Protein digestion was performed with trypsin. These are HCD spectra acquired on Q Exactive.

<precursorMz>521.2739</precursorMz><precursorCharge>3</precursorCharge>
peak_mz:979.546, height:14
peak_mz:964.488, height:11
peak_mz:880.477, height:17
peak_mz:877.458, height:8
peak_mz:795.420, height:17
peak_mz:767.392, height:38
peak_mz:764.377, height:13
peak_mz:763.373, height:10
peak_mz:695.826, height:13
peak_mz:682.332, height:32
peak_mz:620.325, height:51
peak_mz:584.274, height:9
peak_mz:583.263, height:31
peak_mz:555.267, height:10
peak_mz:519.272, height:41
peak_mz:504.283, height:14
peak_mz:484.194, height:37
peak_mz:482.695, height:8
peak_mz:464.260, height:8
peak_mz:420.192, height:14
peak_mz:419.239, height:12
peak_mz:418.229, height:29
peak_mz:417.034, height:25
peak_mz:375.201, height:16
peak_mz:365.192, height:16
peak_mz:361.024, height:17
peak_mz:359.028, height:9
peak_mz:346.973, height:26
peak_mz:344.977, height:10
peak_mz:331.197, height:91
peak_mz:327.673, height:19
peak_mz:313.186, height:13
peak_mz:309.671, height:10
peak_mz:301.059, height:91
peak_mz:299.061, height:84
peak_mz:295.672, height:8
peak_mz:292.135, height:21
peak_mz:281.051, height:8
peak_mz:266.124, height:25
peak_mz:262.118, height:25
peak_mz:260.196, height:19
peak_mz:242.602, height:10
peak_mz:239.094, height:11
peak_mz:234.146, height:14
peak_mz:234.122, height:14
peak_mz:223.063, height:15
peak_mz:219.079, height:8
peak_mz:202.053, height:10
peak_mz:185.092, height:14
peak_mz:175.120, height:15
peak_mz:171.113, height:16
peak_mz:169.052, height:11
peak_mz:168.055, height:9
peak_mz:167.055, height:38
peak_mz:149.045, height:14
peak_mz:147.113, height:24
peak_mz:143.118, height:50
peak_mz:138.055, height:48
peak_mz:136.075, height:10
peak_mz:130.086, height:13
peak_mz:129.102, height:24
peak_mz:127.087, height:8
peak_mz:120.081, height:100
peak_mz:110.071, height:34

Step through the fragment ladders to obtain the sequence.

The precursor m/z of 521.2739 at charge 3+ translates to a neutral mass of 1560.800 Da.

y ladder, read from the C-terminal end, beginning with water plus a proton (19.018):
y1 147.113: +128.095 = K
y2 234.146: +87.033 = S
y3 331.197: +97.051 = P
y4 418.229: +87.032 = S
y5 519.272: +101.043 = T
y6 620.325: +101.053 = T
y7 767.392: +147.067 = F
y8 880.477: +113.085 = L/I
y9 979.546: +99.069 = V
Final y -> MH+: 582.26 = an open gap

In the b series, reading runs from the N-terminus and begins at a proton (1.007):
b2 219.079: +218.072 = possibly A + M(+15.99), or M + S (order not shown)
b(n) 484.194: +265.115 = possibly H + Q (order not shown)
b(n) 583.263: +99.069 = V
b(n) 682.332: +99.069 = V
b(n) 795.420: +113.088 = L/I

Putting the steps together: <gap 218.072><gap 265.115>VVLFTTSPSK. This is not a full sequence. L stands for leucine or isoleucine, which have the same mass.

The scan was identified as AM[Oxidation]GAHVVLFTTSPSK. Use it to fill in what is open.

218.072: AM[Oxidation], 218.073 by calculation
265.115: GAH, 265.117 by calculation
Total: 1560.797 Da calculated, 1560.800 Da from the precursor.

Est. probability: 0.99
Annotated peaks: 110.071 [immonium H]; 120.081 [immonium F]; 129.102 [y1-18]; 130.086 [y1-17]; 147.113 [y1]; 185.092 [internal SP]; 219.079 [b2]; 234.146 [y2]; 242.602 [b5(2+)]; 266.124 [internal GAH]; 292.135 [b6(2+)]; 313.186 [y3-18]; 331.197 [y3]; 365.192 [internal GAHV]; 418.229 [y4]; 484.194 [b5]; 519.272 [y5]; 555.267 [a6]; 583.263 [b6]; 620.325 [y6]; 682.332 [b7]; 767.392 [y7]; 795.420 [b8]; 880.477 [y8]; 979.546 [y9]